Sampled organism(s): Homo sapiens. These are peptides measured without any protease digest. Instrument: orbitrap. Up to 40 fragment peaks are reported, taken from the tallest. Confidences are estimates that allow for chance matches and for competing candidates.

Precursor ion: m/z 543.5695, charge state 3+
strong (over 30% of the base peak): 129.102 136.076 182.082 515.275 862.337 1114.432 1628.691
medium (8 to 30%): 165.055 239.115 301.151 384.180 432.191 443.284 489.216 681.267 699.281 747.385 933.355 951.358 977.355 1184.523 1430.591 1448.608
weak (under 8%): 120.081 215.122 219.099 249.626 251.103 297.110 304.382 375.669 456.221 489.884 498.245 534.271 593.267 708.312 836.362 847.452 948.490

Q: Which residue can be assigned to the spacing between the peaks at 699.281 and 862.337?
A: Subtraction gives 163.056, which matches the residue mass of tyrosine (Y) (163.063).

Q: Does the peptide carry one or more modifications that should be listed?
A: No, none.

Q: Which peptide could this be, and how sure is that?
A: RSRDHDYRDMDY
Estimated probability: 0.99

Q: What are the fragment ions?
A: parent+ at 1628.691, b4+ at 515.275, Y immonium at 136.076, y8+ at 1114.432, y1+ at 182.082, y6+ at 862.337, b6++ at 384.180, b9-NH3+ at 1184.523, y5-H2O+ at 681.267, y7+ at 977.355, y5+ at 699.281, b11-NH3+ at 1430.591, y2+ at 297.110, b6-NH3++ at 375.669, b4-NH3+ at 498.245, b4-NH3++ at 249.626

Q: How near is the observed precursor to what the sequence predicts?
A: Theoretical m/z 543.5672; mass error +4.2 ppm.

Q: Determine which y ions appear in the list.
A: y1, y2, y5, y6, y7 and y8.